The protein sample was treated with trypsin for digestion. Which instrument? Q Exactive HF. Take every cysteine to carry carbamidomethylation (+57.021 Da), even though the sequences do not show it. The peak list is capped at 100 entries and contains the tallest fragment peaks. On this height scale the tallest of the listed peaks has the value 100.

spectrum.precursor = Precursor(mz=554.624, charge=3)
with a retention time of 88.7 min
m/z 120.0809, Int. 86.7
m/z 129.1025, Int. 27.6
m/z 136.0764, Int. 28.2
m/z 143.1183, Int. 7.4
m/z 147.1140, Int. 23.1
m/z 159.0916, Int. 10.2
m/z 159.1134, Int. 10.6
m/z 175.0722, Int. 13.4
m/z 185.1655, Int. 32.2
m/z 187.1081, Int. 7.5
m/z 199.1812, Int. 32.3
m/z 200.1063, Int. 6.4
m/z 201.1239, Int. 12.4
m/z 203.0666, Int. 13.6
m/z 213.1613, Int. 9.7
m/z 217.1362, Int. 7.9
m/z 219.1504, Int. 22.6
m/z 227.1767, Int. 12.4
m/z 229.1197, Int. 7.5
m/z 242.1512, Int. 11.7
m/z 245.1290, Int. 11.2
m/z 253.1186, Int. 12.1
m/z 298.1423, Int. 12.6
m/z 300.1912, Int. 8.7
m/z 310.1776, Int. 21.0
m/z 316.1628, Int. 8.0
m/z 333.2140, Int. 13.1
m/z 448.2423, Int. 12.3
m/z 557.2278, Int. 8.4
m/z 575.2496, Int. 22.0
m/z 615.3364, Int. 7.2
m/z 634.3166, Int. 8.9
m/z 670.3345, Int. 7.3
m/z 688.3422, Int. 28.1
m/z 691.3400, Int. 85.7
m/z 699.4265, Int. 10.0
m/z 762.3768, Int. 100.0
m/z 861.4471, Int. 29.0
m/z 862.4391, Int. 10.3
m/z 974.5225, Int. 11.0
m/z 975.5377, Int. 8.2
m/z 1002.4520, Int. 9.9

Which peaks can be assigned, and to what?
129.1025 (y1-H2O), 147.1140 (y1), 159.0916 (immonium W), 159.1134 (internal SV-CO), 175.0722 (a2), 185.1655 (internal LV-CO), 187.1081 (internal SV), 199.1812 (internal IL-CO), 201.1239 (internal SL), 203.0666 (b2), 213.1613 (internal LV), 227.1767 (internal IL), 242.1512 (internal AGI), 298.1423 (b3-H2O), 333.2140 (y3), 448.2423 (y4), 575.2496 (b6), 634.3166 (y5), 688.3422 (b7), 691.3400 (y6), 762.3768 (y7), 861.4471 (y8), 974.5225 (y9)

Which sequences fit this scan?
- DSLMAGILVAGWDSVK, near certain

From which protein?
proteasome endopeptidase complex (100120560, A0A7M7LLJ9), residues 123 to 138.

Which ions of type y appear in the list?
y1, y3, y4, y5, y6, y7, y8 and y9.